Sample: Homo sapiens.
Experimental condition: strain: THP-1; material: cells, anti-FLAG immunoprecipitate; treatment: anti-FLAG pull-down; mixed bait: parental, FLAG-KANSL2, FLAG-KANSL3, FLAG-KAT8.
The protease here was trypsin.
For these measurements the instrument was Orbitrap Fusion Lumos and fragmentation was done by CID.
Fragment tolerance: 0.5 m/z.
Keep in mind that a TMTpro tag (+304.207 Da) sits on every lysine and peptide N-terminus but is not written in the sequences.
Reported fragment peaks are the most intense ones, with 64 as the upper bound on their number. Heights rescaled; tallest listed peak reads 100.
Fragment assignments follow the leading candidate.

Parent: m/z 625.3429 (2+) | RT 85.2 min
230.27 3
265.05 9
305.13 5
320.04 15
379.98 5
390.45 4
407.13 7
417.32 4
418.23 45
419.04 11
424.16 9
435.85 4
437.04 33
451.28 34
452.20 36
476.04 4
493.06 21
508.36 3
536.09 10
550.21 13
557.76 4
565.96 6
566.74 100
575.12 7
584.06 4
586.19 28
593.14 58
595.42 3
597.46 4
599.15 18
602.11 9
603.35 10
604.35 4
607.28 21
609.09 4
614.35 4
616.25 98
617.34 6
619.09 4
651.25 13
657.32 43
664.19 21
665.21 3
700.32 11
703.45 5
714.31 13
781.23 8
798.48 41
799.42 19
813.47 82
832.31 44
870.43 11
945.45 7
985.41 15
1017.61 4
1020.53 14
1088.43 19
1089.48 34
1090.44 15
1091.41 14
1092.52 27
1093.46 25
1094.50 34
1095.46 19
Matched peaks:
mz,ion
265.05,y2
379.98,y3
437.04,y4
536.09,y5
593.14,y6
664.19,y7
832.31,y9
418.23,b1
586.19,b3
657.32,b4
714.31,b5
813.47,b6
870.43,b7
985.41,b8
575.12,y6-H2O
616.25,precursor-H2O 2+
665.21,y7 isotope
Sequences that fit: {"LPAAGVGDM[+15.9949]V": "almost certain, 99%"}
Modifications: oxidation on M9; Theoretical neutral mass: 1248.6709 Da; Mass error: +0.3 ppm; Intensity explained: 44%; Taxon: Homo sapiens; Termini: one end was not made by the enzyme; Order taken from the database: P2-A3, M9-V10